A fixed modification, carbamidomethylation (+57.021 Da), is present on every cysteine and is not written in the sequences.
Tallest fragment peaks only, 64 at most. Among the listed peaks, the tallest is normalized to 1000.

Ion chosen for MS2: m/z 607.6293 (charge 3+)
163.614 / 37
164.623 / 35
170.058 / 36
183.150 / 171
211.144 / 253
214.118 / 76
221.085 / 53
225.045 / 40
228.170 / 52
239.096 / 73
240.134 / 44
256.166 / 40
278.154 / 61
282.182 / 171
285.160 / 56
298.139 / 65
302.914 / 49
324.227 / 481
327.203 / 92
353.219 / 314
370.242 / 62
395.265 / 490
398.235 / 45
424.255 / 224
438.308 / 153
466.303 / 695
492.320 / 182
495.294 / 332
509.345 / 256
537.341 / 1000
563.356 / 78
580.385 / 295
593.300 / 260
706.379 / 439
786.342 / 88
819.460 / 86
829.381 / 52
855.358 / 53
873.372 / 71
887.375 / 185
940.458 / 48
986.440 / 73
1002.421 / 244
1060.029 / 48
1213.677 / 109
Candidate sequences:
1. FHLTDGDSEIIDSLMK | 90%
Modifications: none
Formula: C79H125N19O28S
Precursor mass error: -0.1 ppm
Explained intensity: 17%
Cleavages seen: 6 of 15
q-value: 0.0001
Measured neutral mass: 1819.866 Da
Order not fixed by the main ion series: F1-D7, D12-L14, M15-K16
Fragment assignments: y2 (278.154), y5 (593.300), y6 (706.379), b7 (786.342), y7 (819.460), b8-H2O (855.358), b8 (873.372), b9 (1002.421)

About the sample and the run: The study's record names Spodoptera frugiperda and Trichoplusia ni. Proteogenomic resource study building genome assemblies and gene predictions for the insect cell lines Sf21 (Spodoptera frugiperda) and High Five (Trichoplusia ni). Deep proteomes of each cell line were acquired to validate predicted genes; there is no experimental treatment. The sample: strain: High Five; material: cells; extract: tryptic peptides, high pH reversed-phase prefractionated; method: MaxQuant Andromeda peak list, HCD FTMS. Proteolysis: trypsin. Processing: isotope clusters collapsed and converted to charge 1; other peaks left as measured.